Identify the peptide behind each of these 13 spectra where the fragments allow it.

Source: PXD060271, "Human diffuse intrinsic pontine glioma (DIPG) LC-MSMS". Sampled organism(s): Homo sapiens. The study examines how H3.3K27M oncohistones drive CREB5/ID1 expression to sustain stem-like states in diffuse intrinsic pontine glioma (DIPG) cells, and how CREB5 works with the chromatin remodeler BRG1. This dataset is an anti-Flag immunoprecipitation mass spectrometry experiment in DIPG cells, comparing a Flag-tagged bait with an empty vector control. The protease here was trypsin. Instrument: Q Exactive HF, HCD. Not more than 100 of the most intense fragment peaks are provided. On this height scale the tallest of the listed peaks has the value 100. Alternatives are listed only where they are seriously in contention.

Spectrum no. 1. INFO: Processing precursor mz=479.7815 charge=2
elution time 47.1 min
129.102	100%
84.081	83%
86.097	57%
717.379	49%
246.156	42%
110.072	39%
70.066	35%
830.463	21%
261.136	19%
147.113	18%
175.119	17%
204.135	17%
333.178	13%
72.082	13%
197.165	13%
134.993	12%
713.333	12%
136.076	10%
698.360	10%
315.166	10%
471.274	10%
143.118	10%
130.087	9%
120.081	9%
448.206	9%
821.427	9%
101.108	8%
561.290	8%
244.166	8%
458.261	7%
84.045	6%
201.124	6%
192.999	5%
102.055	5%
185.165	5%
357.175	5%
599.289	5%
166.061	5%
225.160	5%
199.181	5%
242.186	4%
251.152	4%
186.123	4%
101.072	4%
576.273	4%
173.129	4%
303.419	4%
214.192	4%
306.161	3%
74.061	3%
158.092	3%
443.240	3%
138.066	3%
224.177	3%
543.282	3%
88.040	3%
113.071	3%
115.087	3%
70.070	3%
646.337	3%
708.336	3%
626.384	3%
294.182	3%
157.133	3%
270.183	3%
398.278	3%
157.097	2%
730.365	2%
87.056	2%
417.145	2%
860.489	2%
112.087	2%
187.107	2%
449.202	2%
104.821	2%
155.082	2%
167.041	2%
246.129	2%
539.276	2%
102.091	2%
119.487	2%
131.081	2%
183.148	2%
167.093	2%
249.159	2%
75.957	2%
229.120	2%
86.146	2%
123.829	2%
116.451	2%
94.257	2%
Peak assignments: none made
Best hit: no peptide assigned

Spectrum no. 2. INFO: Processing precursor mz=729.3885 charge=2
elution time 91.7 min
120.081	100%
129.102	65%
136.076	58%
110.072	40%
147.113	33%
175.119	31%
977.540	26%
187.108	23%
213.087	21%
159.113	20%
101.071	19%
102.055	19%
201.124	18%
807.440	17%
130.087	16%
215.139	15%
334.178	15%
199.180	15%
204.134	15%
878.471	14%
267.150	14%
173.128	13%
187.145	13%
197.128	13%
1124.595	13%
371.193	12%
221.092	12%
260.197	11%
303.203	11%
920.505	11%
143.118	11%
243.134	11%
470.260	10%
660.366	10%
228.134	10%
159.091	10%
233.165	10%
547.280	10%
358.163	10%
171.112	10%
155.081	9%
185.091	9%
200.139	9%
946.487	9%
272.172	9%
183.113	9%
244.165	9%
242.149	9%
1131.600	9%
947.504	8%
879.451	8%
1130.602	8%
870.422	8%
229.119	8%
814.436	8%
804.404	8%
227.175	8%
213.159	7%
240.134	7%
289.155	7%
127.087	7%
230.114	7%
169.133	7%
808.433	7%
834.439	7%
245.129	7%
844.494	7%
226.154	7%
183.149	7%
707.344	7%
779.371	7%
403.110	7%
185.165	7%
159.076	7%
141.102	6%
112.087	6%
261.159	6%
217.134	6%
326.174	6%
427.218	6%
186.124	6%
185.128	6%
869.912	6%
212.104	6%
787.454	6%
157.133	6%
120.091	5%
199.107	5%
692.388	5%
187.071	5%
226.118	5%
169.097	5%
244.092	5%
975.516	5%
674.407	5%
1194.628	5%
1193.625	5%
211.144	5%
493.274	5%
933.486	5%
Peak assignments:
y1 147.113
y8 920.505
y9 977.540
y10 1124.595
b2 187.108
b3 334.178
y1-H2O 129.102
y1-NH3 130.087
b2-H2O 169.097
a2 159.113
F immonium 120.081
Best hit: SVFFGPDFITVTK - 80% or something else - 20%

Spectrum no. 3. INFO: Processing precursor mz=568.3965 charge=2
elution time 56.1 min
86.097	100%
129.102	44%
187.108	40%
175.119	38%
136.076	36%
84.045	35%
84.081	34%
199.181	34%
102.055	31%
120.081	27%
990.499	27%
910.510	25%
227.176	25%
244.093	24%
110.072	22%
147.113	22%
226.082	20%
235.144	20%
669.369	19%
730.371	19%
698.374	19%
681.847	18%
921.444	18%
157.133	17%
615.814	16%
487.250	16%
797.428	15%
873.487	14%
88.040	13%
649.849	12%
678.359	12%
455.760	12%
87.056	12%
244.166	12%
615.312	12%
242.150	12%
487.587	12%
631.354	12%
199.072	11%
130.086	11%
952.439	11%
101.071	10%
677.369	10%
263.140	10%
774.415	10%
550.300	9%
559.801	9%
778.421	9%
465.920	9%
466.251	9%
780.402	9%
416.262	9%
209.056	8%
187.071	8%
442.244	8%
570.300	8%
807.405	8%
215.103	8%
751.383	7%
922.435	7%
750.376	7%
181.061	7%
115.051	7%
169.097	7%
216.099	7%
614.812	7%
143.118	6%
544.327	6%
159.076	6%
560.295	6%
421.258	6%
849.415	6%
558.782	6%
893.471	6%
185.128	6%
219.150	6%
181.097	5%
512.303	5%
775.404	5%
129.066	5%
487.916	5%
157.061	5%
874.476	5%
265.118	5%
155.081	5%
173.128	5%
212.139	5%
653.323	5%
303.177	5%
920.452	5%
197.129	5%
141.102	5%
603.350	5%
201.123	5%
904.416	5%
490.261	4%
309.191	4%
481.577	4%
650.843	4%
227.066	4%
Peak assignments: none made
Best hit: none found

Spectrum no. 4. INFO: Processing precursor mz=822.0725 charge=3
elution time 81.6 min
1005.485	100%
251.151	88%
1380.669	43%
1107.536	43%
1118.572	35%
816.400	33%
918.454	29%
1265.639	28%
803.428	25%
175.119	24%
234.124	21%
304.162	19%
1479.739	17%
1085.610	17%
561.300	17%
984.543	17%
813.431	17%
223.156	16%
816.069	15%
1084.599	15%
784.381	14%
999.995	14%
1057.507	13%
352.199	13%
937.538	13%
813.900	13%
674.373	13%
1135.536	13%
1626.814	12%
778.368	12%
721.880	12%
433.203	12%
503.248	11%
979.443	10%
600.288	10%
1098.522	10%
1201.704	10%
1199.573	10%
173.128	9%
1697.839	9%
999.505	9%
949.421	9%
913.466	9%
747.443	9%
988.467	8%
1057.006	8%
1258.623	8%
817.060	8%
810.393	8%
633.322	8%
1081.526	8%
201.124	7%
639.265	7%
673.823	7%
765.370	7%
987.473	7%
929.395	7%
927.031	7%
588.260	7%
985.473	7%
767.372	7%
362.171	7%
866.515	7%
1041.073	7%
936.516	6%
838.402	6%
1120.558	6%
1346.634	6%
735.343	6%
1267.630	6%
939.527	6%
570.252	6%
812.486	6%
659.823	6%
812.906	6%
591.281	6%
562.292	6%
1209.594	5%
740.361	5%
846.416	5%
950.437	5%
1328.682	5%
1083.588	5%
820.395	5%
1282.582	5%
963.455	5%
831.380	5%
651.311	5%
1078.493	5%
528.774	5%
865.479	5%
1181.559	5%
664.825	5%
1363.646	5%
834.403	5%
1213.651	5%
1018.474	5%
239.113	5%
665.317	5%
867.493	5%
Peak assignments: none made
Best hit: unassigned

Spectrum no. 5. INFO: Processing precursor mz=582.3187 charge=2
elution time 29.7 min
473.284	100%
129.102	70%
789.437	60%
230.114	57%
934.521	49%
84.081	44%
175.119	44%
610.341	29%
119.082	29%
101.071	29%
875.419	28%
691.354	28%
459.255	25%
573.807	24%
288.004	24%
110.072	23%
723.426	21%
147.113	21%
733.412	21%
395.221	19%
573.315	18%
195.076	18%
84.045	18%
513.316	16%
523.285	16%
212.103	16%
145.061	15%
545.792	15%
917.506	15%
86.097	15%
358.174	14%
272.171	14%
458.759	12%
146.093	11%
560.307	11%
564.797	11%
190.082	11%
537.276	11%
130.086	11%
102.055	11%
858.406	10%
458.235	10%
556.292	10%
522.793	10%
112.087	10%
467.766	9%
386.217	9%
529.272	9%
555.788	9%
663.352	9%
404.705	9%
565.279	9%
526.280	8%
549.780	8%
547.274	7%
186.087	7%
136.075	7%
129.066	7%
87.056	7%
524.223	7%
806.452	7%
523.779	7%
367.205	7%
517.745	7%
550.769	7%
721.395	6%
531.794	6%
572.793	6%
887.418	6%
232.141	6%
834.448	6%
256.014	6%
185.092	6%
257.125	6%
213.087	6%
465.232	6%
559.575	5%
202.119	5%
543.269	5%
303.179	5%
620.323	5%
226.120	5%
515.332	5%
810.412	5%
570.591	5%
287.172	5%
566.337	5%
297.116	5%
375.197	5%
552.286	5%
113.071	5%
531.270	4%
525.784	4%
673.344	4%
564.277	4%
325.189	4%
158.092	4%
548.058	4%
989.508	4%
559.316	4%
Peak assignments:
y1 175.119
y2 232.141
y3 303.179
y5 473.284
b3 212.103
b8 691.354
y1-NH3 158.092
y10-H2O 934.521
y10-H2O++ 467.766
b8-H2O 673.344
parent-H2O++ 573.315
parent-NH3++ 573.807
L/I immonium 86.097
H immonium 110.072
R-NH3 immonium 112.087
Best hit: GPGSAHLAGLAGR - 45% or something else - 55%

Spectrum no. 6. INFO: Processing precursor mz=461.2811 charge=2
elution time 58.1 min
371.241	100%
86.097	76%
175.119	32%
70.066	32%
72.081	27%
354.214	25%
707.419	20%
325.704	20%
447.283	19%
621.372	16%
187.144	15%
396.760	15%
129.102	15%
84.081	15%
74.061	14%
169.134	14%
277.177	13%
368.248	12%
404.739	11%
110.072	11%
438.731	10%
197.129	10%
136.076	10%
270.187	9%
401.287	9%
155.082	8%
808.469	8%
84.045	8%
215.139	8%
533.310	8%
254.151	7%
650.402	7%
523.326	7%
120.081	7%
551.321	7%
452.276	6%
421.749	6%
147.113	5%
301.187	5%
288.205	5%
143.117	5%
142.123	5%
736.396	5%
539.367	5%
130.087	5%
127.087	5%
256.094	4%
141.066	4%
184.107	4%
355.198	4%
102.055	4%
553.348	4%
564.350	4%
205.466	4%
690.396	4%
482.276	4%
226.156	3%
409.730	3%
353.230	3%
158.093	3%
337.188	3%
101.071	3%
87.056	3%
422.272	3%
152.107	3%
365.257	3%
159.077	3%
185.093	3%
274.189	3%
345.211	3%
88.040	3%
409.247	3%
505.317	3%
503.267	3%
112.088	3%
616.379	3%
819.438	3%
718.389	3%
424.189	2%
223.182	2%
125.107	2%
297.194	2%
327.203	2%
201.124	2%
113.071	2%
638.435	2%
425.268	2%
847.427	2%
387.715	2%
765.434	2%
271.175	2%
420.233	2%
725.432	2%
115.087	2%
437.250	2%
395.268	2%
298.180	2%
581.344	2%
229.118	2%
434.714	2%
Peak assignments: none made
Best hit: no confident match

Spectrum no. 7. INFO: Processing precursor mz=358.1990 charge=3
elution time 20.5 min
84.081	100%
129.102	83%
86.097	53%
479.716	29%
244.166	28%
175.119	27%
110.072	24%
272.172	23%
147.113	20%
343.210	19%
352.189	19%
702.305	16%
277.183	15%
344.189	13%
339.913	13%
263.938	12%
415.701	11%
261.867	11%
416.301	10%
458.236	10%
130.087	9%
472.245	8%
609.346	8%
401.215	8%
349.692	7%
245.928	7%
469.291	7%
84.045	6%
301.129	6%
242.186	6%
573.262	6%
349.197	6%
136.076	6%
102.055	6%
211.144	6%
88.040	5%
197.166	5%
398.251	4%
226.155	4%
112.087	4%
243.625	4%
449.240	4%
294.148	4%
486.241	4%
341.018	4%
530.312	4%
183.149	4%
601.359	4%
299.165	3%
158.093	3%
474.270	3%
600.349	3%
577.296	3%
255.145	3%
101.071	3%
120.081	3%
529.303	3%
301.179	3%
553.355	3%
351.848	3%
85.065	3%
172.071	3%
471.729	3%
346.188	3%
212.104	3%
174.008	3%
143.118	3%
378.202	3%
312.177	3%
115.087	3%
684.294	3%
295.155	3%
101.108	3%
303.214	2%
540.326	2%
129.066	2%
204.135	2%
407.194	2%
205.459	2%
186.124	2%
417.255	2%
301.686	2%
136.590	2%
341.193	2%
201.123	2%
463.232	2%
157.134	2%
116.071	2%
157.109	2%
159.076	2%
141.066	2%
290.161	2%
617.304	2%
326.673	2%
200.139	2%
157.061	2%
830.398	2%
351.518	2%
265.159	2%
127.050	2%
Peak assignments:
y1 175.119
y2 272.172
y2++ 136.590
y3 343.210
y4 458.236
y5 573.262
y6 702.305
y7 830.398
y7++ 415.701
y8++ 472.245
b2 242.186
b8++ 449.240
y1-H2O 157.109
y1-NH3 158.093
y2-NH3 255.145
y6-H2O 684.294
y7-NH3++ 407.194
b5-NH3++ 299.165
a1 101.108
parent-NH3+++ 352.189
E-H2O immonium 84.045
K-NH3 immonium 84.081
L/I immonium 86.097
D immonium 88.040
E immonium 102.055
R-NH3 immonium 112.087
Best hit: KIKEDDAPR isolated at M+1 - 90%

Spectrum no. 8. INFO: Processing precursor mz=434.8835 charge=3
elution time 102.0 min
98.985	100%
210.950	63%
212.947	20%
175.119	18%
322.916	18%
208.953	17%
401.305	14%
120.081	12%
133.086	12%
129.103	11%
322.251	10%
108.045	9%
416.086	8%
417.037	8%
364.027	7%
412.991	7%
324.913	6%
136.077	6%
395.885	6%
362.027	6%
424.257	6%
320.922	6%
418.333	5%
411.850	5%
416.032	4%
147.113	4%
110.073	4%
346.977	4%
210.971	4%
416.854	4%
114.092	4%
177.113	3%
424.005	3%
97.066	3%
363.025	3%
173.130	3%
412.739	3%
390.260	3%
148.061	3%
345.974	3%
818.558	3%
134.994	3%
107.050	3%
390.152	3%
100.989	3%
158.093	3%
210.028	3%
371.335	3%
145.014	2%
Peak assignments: none made
Best hit: none found

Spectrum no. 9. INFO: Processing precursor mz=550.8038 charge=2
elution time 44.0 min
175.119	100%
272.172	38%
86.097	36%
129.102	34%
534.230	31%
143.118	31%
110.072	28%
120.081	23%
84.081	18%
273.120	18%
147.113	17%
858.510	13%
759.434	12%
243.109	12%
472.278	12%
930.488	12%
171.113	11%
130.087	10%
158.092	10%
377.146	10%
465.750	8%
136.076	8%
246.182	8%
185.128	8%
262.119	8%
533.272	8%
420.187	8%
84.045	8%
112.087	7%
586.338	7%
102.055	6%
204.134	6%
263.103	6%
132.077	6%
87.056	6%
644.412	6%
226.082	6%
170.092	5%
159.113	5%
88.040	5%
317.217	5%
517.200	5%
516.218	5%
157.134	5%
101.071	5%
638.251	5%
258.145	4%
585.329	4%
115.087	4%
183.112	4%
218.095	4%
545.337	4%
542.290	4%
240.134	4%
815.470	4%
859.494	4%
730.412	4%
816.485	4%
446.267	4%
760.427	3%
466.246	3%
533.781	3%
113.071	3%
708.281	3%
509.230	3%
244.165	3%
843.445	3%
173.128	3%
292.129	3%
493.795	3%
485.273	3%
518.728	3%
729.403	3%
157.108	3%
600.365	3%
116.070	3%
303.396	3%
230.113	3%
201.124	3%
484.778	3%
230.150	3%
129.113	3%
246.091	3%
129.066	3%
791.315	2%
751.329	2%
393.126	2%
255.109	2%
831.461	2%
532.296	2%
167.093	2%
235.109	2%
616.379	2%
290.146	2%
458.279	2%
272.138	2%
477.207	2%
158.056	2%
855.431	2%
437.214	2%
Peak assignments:
y1 175.119
y4 545.337
y5 644.412
y6 759.434
y7 858.510
b2 243.109
y1-H2O 157.108
y1-NH3 158.092
y8-H2O++ 484.778
y8-NH3++ 485.273
b2-NH3 226.082
a1 87.056
parent-NH3++ 542.290
E-H2O immonium 84.045
K-NH3 immonium 84.081
L/I immonium 86.097
D immonium 88.040
Q immonium 101.071
E immonium 102.055
R-NH3 immonium 112.087
R immonium 129.113
Best hit: NQVDVEIKR - 65% or something else - 35%

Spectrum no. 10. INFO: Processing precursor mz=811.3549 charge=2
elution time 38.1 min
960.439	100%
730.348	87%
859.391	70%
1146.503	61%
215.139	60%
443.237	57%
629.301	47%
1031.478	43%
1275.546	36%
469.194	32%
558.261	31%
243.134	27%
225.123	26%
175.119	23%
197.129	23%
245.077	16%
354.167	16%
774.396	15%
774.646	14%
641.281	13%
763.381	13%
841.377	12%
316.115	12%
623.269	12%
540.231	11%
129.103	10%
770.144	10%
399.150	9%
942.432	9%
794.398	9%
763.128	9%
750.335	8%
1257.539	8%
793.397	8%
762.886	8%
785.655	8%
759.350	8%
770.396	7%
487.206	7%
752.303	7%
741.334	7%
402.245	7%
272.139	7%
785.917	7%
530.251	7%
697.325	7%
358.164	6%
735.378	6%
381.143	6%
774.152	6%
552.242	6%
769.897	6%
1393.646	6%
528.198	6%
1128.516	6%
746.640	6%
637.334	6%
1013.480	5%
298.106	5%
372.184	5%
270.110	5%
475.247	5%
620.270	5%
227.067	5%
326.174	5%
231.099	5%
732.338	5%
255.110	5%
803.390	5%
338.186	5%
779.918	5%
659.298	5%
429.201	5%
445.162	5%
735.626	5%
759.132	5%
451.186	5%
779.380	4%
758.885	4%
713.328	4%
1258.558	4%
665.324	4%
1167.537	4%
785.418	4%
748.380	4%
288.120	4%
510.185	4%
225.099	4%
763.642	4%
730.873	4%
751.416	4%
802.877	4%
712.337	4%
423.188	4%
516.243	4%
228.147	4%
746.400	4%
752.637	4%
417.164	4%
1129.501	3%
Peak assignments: none made
Best hit: no peptide assigned

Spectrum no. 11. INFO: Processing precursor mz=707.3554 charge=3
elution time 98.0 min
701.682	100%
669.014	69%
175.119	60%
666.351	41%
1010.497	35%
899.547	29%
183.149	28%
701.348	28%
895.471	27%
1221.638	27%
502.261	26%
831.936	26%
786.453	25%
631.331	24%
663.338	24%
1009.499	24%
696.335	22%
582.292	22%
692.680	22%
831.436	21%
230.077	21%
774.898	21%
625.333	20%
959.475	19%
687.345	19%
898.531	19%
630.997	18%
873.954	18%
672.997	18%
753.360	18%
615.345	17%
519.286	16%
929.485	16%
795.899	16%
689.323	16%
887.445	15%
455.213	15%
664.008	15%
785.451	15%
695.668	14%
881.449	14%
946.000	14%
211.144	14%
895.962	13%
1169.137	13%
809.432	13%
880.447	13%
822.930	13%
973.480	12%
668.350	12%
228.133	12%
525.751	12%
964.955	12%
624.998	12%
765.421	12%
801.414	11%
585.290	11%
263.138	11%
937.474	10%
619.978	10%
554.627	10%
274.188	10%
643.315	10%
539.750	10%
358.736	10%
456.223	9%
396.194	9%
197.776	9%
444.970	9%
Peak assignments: none made
Best hit: none found

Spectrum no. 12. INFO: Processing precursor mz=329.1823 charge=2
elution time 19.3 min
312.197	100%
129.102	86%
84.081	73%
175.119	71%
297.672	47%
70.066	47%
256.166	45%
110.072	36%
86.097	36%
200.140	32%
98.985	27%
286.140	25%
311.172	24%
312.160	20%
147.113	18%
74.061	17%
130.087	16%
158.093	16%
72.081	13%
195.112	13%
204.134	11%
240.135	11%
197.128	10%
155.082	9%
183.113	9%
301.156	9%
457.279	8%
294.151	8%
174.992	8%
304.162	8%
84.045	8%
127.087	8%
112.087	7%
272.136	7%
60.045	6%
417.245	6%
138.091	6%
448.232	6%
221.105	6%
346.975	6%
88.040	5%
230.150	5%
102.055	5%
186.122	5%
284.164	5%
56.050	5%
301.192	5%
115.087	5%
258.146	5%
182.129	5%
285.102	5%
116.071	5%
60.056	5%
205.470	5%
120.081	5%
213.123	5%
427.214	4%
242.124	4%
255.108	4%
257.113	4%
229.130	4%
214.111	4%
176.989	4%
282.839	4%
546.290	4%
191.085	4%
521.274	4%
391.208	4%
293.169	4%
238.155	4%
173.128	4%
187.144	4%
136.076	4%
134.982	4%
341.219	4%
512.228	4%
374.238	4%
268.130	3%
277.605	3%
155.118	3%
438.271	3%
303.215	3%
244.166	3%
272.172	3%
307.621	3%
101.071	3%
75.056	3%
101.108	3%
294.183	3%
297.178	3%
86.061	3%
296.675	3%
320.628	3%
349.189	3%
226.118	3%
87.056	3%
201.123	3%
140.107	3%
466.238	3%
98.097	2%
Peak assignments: none made
Best hit: no confident match

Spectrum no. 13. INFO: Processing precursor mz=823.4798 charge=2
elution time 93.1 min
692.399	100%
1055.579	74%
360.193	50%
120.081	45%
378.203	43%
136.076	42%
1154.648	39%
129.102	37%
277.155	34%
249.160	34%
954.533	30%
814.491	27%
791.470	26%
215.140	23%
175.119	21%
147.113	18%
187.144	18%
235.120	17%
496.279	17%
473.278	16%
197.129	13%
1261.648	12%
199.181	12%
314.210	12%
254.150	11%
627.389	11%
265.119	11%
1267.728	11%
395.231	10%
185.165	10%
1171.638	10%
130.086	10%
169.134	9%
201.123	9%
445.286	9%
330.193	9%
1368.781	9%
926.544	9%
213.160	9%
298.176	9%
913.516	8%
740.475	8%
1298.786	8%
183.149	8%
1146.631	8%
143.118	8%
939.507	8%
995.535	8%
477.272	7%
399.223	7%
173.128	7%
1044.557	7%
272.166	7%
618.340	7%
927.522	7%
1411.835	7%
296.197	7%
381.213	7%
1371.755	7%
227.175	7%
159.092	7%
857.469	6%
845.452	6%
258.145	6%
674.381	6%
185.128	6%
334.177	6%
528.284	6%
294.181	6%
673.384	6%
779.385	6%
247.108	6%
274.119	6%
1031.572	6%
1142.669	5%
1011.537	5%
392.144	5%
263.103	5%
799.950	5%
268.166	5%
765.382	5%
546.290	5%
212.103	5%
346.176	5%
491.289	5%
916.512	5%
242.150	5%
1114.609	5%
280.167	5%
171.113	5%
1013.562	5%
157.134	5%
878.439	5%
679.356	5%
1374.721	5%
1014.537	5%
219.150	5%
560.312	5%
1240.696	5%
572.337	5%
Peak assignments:
y1 147.113
y5 618.340
y8 916.512
y10 1142.669
y12 1298.786
y13 1411.835
b2 235.120
y1-H2O 129.102
y1-NH3 130.086
y2-NH3 258.145
b3-H2O 330.193
b12-H2O 1240.696
parent-H2O++ 814.491
Best hit: HPIGVLLNAITELQK - 50% or something else - 50%